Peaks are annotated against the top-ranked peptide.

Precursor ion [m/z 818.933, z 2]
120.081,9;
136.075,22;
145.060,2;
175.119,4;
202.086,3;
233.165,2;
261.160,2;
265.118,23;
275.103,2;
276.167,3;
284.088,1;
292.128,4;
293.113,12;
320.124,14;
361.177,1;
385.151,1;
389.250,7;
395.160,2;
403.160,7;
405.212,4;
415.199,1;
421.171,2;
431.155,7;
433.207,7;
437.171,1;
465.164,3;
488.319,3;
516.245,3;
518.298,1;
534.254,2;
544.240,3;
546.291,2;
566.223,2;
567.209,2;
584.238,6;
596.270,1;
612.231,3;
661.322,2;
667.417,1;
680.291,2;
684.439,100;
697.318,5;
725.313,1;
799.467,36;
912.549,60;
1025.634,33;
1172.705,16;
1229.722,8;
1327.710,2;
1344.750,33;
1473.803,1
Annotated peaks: y1 175.119, y2 276.167, y3 389.250, y4 488.319, y6 684.439, y7 799.467, y8 912.549, y9 1025.634, y10 1172.705, y11 1229.722, y12 1344.750, y13 1473.803, b2 293.113, b4 465.164, b5 612.231, b6 725.313, y6-NH3 667.417, b2-H2O 275.103, a2 265.118, a5 584.238, a6 697.318, internal FI-CO 233.165, internal FI 261.160, internal N[+0.9840]GF 320.124, internal N[+0.9840]GFI 433.207, immonium F 120.081, immonium Y 136.075
Interpretation: YEN[+0.9840]GFILDPVVITR - 99%
Formula: C76H117N17O23
Calculated monoisotopic mass: 1635.8508 Da
Backbone bonds with an ion: 12 of 13
Protein: Inosine-5'-monophosphate dehydrogenase (SMACR_02848, A0A8S8ZTT4)

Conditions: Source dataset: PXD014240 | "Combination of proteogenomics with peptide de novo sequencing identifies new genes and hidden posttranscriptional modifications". Derived from Sordaria macrospora. Protein cleavage by trypsin.